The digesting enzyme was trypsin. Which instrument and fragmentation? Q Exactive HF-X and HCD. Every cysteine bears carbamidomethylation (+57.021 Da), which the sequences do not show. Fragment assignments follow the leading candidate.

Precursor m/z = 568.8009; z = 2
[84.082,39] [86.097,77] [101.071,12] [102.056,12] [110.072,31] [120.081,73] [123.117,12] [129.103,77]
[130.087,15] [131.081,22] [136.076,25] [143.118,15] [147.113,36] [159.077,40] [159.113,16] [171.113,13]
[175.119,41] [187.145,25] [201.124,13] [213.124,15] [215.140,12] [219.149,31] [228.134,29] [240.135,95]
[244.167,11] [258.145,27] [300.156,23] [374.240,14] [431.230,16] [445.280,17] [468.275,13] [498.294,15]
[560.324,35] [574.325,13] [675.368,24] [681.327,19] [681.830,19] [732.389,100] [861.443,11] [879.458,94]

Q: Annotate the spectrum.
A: imm K-NH3 at 84.082; imm Q at 101.071; imm E at 102.056; imm F at 120.081; y(1)-H2O at 129.103; y(1)-NH3 at 130.087; a(2) at 131.081; y(1) at 147.113; b(2) at 159.077; int. QV at 228.134; b(3)-H2O at 240.135; b(3) at 258.145; y(3) at 374.240; y(8)-H2O++ at 431.230; y(4) at 445.280; y(5) at 574.325; y(6) at 675.368; y(7) at 732.389; y(8)-H2O at 861.443; y(8) at 879.458

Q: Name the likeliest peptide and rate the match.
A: ASVFGTEAQVK (confidence 0.99)

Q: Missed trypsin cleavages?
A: None were missed.